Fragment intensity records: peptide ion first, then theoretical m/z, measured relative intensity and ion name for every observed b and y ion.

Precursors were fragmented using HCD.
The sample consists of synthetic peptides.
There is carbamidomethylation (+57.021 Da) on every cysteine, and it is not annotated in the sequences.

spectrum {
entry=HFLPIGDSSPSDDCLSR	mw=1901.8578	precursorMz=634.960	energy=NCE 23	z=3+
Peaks
175.119/2.78 "y(1)"; 248.139/1.60 "b(4)²⁺"; 262.151/3.12 "y(2)"; 285.135/3.12 "b(2)"; 304.681/3.20 "b(5)²⁺"; 333.192/1.43 "b(6)²⁺"; 390.706/6.55 "b(7)²⁺"; 398.219/8.01 "b(3)"
434.222/7.72 "b(8)²⁺"; 475.206/100.00 "y(8)²⁺"; 495.271/1.67 "b(4)"; 518.722/15.34 "y(9)²⁺"; 535.266/3.49 "y(4)"; 608.355/18.01 "b(5)"; 648.262/1.11 "y(12)²⁺"; 650.293/3.57 "y(5)"
665.377/5.50 "b(6)"; 765.320/6.80 "y(6)"; 780.404/15.53 "b(7)"; 852.352/11.73 "y(7)"; 867.436/10.30 "b(8)"; 949.404/71.83 "y(8)"; 954.468/25.76 "b(9)"; 1036.436/4.95 "y(9)"
}

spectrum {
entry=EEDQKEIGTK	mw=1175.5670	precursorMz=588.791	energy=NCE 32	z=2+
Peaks
147.113/100.00 "y(1)"; 248.160/27.05 "y(2)"; 305.182/70.95 "y(3)"; 402.235/25.78 "y(7)²⁺"; 418.266/38.13 "y(4)"; 459.748/48.39 "y(8)²⁺"; 547.309/61.72 "y(5)"; 675.404/60.55 "y(6)"
759.316/24.48 "b(6)"; 918.489/63.43 "y(8)"
}

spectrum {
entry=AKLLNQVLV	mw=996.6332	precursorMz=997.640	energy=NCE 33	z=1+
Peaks
200.139/67.53 "b(2)"; 313.223/48.83 "b(3)"; 426.307/50.93 "b(4)"; 540.350/61.04 "b(5)"; 668.409/55.03 "b(6)"; 767.477/100.00 "b(7)"; 880.561/37.23 "b(8)"
}

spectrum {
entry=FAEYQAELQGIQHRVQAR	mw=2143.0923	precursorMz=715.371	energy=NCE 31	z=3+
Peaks
175.119/18.88 "y(1)"; 219.113/47.24 "b(2)"; 246.156/2.33 "y(2)"; 348.155/29.25 "b(3)"; 374.215/2.15 "y(3)"; 447.754/3.76 "y(7)²⁺"; 473.283/3.66 "y(4)"; 511.219/3.51 "b(4)"
532.807/14.83 "y(9)²⁺"; 596.837/18.68 "y(10)²⁺"; 653.379/36.94 "y(11)²⁺"; 717.900/41.80 "y(12)²⁺"; 753.418/100.00 "y(13)²⁺"; 817.448/66.89 "y(14)²⁺"; 898.979/64.84 "y(15)²⁺"; 963.501/47.19 "y(16)²⁺"
985.498/3.77 "b(17)²⁺"; 999.019/21.25 "y(17)²⁺"
}

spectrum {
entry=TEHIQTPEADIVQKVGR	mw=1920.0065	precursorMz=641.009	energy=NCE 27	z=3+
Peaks
175.119/2.89 "y(1)"; 231.098/8.91 "b(2)"; 232.140/9.75 "y(2)"; 294.185/10.98 "y(5)²⁺"; 331.209/22.16 "y(3)"; 343.719/24.29 "y(6)²⁺"; 368.156/84.07 "b(3)"; 400.261/46.56 "y(7)²⁺"
457.775/9.54 "y(8)²⁺"; 459.304/32.78 "y(4)"; 468.725/11.18 "b(8)²⁺"; 481.241/36.46 "b(4)"; 493.293/16.33 "y(9)²⁺"; 504.243/4.53 "b(9)²⁺"; 561.757/33.55 "b(10)²⁺"; 587.362/78.38 "y(5)"
606.341/100.00 "y(11)²⁺"; 609.299/35.86 "b(5)"; 618.299/15.79 "b(11)²⁺"; 656.865/75.99 "y(12)²⁺"; 686.431/71.43 "y(6)"; 710.347/42.56 "b(6)"; 720.894/87.66 "y(13)²⁺"; 777.436/60.36 "y(14)²⁺"
799.515/14.73 "y(7)"; 845.444/8.16 "b(15)²⁺"; 845.965/34.55 "y(15)²⁺"; 914.542/20.74 "y(8)"; 936.442/13.34 "b(8)"; 985.579/15.97 "y(9)"; 1007.479/11.40 "b(9)"; 1122.506/74.31 "b(10)"
1211.674/23.02 "y(11)"; 1235.590/21.35 "b(11)"; 1312.722/3.89 "y(12)"; 1334.659/10.67 "b(12)"
}

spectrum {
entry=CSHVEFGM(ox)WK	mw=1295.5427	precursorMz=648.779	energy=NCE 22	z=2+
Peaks
147.113/5.72 "y(1)"; 248.070/5.08 "b(2)"; 333.192/8.23 "y(2)"; 385.129/21.25 "b(3)"; 484.197/18.05 "b(4)"; 525.247/100.00 "y(8)²⁺"; 537.249/6.38 "y(4)"; 568.763/5.63 "y(9)²⁺"
613.240/9.52 "b(5)"; 684.317/9.68 "y(5)"; 813.360/34.64 "y(6)"; 912.428/23.08 "y(7)"; 964.365/9.58 "b(8)"; 1049.487/17.99 "y(8)"
}

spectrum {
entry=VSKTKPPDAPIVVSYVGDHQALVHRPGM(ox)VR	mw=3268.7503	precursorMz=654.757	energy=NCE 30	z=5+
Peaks
175.119/10.58 "y(1)"; 187.108/38.18 "b(2)"; 274.187/2.17 "y(2)"; 315.203/10.14 "b(3)"; 321.203/3.32 "b(6)²⁺"; 366.203/2.81 "y(6)²⁺"; 416.250/10.60 "b(4)"; 427.240/26.66 "y(11)³⁺"
427.243/26.66 "b(8)²⁺"; 462.761/29.10 "b(9)²⁺"; 472.926/30.98 "y(12)³⁺"; 484.266/7.31 "y(8)²⁺"; 511.287/38.13 "b(10)²⁺"; 530.276/30.18 "y(14)³⁺"; 540.808/5.53 "y(9)²⁺"; 544.345/12.55 "b(5)"
563.298/35.55 "y(15)³⁺"; 567.830/50.83 "b(11)²⁺"; 575.297/7.05 "y(5)"; 576.327/24.30 "y(10)²⁺"; 617.364/36.11 "b(12)²⁺"; 640.356/26.61 "y(11)²⁺"; 646.664/100.00 "y(17)³⁺"; 666.898/15.09 "b(13)²⁺"
679.686/98.68 "y(18)³⁺"; 707.044/8.29 "b(20)³⁺"; 708.886/38.33 "y(12)²⁺"; 710.414/11.11 "b(14)²⁺"; 712.709/81.49 "y(19)³⁺"; 750.404/17.43 "y(20)³⁺"; 766.399/12.21 "y(13)²⁺"; 782.755/25.98 "y(21)³⁺"
791.946/3.92 "b(15)²⁺"; 794.910/81.74 "y(14)²⁺"; 806.434/8.06 "y(22)³⁺"; 844.444/36.43 "y(15)²⁺"; 853.478/6.77 "b(8)"; 877.127/4.68 "y(24)³⁺"; 909.478/34.62 "y(25)³⁺"; 924.515/35.42 "b(9)"
925.976/18.81 "y(16)²⁺"; 927.504/7.23 "b(18)²⁺"; 969.492/40.99 "y(17)²⁺"; 1019.026/22.47 "y(18)²⁺"; 1068.560/8.83 "y(19)²⁺"; 1134.652/5.58 "b(11)"; 1233.720/3.44 "b(12)"
}

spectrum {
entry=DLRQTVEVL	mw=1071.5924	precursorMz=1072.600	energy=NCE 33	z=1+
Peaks
229.118/5.61 "b(2)"; 231.170/1.24 "y(2)"; 385.219/20.80 "b(3)"; 513.278/3.01 "b(4)"; 614.326/3.70 "b(5)"; 713.394/4.00 "b(6)"; 842.437/29.44 "b(7)"; 844.489/11.82 "y(7)"
941.505/10.56 "b(8)"; 957.573/100.00 "y(8)"
}

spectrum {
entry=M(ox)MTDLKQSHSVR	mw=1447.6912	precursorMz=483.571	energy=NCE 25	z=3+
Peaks
175.119/6.58 "y(1)"; 249.643/3.49 "y(4)²⁺"; 274.187/1.29 "y(2)"; 279.083/13.40 "b(2)"; 293.159/2.69 "y(5)²⁺"; 357.188/5.31 "y(6)²⁺"; 361.219/8.28 "y(3)"; 380.131/2.96 "b(3)"
421.236/6.93 "y(7)²⁺"; 432.701/0.41 "b(7)²⁺"; 476.217/1.09 "b(8)²⁺"; 477.778/33.25 "y(8)²⁺"; 495.158/5.79 "b(4)"; 498.278/5.83 "y(4)"; 535.291/20.39 "y(9)²⁺"; 544.747/1.22 "b(9)²⁺"
585.310/9.61 "y(5)"; 585.815/100.00 "y(10)²⁺"; 588.263/0.62 "b(10)²⁺"; 608.242/0.93 "b(5)"; 637.797/0.56 "b(11)²⁺"; 651.335/24.19 "y(11)²⁺"; 713.369/7.98 "y(6)"; 736.337/0.63 "b(6)"
841.464/1.07 "y(7)"; 864.395/0.63 "b(7)"; 951.427/0.54 "b(8)"
}

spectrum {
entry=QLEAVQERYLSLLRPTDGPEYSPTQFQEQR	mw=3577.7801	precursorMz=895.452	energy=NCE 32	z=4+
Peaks
175.119/16.37 "y(1)"; 242.150/17.65 "b(2)"; 303.178/34.40 "y(2)"; 371.193/6.52 "b(3)"; 418.206/2.44 "y(6)²⁺"; 432.220/19.62 "y(3)"; 442.230/2.27 "b(4)"; 468.730/4.78 "y(7)²⁺"
517.257/65.33 "y(8)²⁺"; 560.279/34.94 "y(4)"; 560.773/16.02 "y(9)²⁺"; 669.357/2.13 "b(6)"; 707.347/61.33 "y(5)"; 820.424/8.88 "b(21)³⁺"; 835.406/38.26 "y(6)"; 849.434/3.01 "b(22)³⁺"
850.478/4.82 "b(14)²⁺"; 936.453/35.57 "y(7)"; 1007.042/18.04 "b(17)²⁺"; 1013.504/4.46 "y(25)³⁺"; 1033.506/100.00 "y(8)"; 1070.206/4.51 "y(27)³⁺"; 1113.220/6.15 "y(28)³⁺"; 1117.564/3.22 "b(9)"
1120.538/24.08 "y(9)"; 1131.561/7.78 "y(19)²⁺"; 1148.600/26.51 "b(20)²⁺"; 1230.132/7.52 "b(21)²⁺"; 1230.648/21.06 "b(10)"; 1231.619/11.36 "y(21)²⁺"; 1273.648/11.10 "b(22)²⁺"; 1283.601/8.56 "y(10)"
1566.718/6.95 "y(13)"
}

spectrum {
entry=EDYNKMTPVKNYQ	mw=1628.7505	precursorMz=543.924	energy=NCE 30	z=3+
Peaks
104.051/9.92 "imm(M)"; 147.076/92.43 "y(1)"; 245.077/10.36 "b(2)"; 310.140/20.47 "y(2)"; 374.703/79.10 "y(6)²⁺"; 552.278/42.63 "y(4)"; 651.346/19.10 "y(5)"; 693.348/11.88 "y(11)²⁺"
748.399/100.00 "y(6)"; 750.861/5.31 "y(12)²⁺"; 781.319/9.99 "b(6)"; 849.446/16.35 "y(7)"; 882.366/7.38 "b(7)"
}

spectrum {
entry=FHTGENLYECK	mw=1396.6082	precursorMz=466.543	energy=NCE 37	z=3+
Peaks
147.113/27.64 "y(1)"; 285.135/100.00 "b(2)"; 286.627/2.75 "b(5)²⁺"; 300.128/2.49 "y(4)²⁺"; 307.143/99.37 "y(2)"; 386.182/18.65 "b(3)"; 436.186/24.98 "y(3)"; 443.204/6.34 "b(4)"
572.246/19.63 "b(5)"; 599.249/48.34 "y(4)"; 686.289/26.71 "b(6)"; 712.333/4.25 "y(5)"; 799.373/4.18 "b(7)"
}

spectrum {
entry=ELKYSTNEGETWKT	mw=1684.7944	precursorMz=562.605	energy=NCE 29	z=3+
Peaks
120.066/36.50 "y(1)"; 243.134/7.62 "b(2)"; 248.160/83.15 "y(2)"; 268.147/18.40 "y(4)²⁺"; 332.669/1.02 "y(5)²⁺"; 361.179/2.24 "y(6)²⁺"; 371.229/3.59 "b(3)"; 418.711/1.11 "b(7)²⁺"
425.701/2.31 "y(7)²⁺"; 434.240/40.43 "y(3)"; 482.722/2.99 "y(8)²⁺"; 483.232/3.46 "b(8)²⁺"; 533.246/4.27 "y(9)²⁺"; 534.292/6.74 "b(4)"; 535.287/76.37 "y(4)"; 621.324/6.92 "b(5)"
664.330/27.08 "y(5)"; 721.352/100.00 "y(6)"; 722.341/46.78 "y(12)²⁺"; 778.883/1.12 "y(13)²⁺"; 836.415/10.08 "b(7)"; 850.394/28.81 "y(7)"; 964.437/8.96 "y(8)"; 965.457/6.24 "b(8)"
1022.479/2.04 "b(9)"; 1065.485/1.57 "y(9)"; 1151.521/1.95 "b(10)"; 1152.517/2.05 "y(10)"; 1252.569/2.22 "b(11)"; 1315.580/1.51 "y(11)"
}

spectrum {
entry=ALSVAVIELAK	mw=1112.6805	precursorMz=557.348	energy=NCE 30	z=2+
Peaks
147.113/9.47 "y(1)"; 185.128/49.27 "b(2)"; 218.150/4.36 "y(2)"; 272.160/22.06 "b(3)"; 331.234/8.26 "y(3)"; 371.229/4.43 "b(4)"; 442.266/5.45 "b(5)"; 460.277/11.25 "y(4)"
573.361/21.39 "y(5)"; 672.429/36.91 "y(6)"; 743.466/100.00 "y(7)"; 783.461/2.24 "b(8)"; 842.535/22.84 "y(8)"; 929.567/97.90 "y(9)"
}